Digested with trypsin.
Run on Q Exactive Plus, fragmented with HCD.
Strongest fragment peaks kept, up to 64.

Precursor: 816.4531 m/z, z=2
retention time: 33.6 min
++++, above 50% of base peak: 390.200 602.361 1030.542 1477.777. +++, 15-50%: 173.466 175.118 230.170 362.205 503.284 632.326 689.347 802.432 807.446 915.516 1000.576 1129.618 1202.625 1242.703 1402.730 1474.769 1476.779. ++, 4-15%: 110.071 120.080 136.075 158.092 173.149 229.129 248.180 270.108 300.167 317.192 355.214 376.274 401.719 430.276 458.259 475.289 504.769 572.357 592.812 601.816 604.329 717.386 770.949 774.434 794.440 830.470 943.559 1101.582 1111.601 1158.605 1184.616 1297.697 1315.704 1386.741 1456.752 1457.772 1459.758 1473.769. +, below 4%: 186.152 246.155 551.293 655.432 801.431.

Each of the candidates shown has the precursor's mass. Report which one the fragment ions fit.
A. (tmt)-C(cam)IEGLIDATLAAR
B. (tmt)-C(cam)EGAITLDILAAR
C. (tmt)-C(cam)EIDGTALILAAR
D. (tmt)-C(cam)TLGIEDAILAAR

A

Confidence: very high, 99%
Peak labels:
ion	m/z
y1-NH3	158.09
y1	175.12
y2-NH3	229.13
tag ion	230.17
y2	246.16
y3-NH3	300.17
y3	317.19
a1	362.21
b1	390.20
y4	430.28
a2	475.29
b2	503.28
y6	602.36
a3	604.33
b3	632.33
b4	689.35
y7	717.39
a5	774.43
b5	802.43
p-H2O++	807.45
y8	830.47
b6	915.52
y9	943.56
y10	1000.58
b7	1030.54
b8	1101.58
y11-H2O	1111.60
y11	1129.62
b9-H2O	1184.62
b9	1202.63
y12	1242.70
b10-H2O	1297.70
b10	1315.70
b11	1386.74
b12	1457.77